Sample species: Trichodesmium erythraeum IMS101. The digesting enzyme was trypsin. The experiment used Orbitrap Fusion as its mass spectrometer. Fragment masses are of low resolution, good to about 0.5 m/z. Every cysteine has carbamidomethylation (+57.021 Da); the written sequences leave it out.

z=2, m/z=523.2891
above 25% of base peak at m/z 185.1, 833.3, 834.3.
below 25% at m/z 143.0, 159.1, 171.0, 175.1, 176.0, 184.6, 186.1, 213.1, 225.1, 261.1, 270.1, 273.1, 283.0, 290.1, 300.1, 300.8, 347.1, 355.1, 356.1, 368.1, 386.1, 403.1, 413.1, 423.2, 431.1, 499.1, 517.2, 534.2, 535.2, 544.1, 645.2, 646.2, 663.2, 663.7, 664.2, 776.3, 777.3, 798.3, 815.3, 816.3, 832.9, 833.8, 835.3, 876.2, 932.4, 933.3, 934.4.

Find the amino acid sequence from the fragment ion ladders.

Precursor (2+) at m/z 523.2891: neutral mass 1044.564 Da.

y series, read from the C-terminus, starting from water plus a proton (19.018):
y1 175.1: +156.1 = R
y3 403.1: +228.0 = a mass that would fit D + L/I, or E + V, or M + P, or N + N
y4 534.2: +131.1 = M
y5 663.2: +129.0 = E
y6 776.3: +113.1 = L/I
y7 833.3: +57.0 = G
y8 932.4: +99.1 = V
From the final y ion to the full peptide (MH+): 113.2 = L/I

Starting from a proton (1.007), the b series reads from the N-terminus:
b2 213.1: +212.1 = a mass that would fit D + P, or L/I + V
b3 270.1: +57.0 = G

The steps fix LVGLEM<gap 228.0>R, where a mass stands for residues that they leave open. Any L could be I.

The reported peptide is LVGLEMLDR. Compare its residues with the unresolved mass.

228.0 Da is LD, whose residues add up to 228.111.
The peptide's calculated mass is 1044.564 Da.

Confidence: near certain, 99%
Marked peaks: 833.3 (y7), 185.1 (a2), 663.2 (y5), 175.1 (y1), 534.2 (y4), 213.1 (b2), 932.4 (y8), 270.1 (b3), 776.3 (y6), 403.1 (y3), 535.2 (y4 M+1), 933.3 (y8 M+1), 816.3 (y7-NH3), 386.1 (y3-NH3), 777.3 (y6 M+1), 273.1 (y2-NH3), 645.2 (y5-H2O)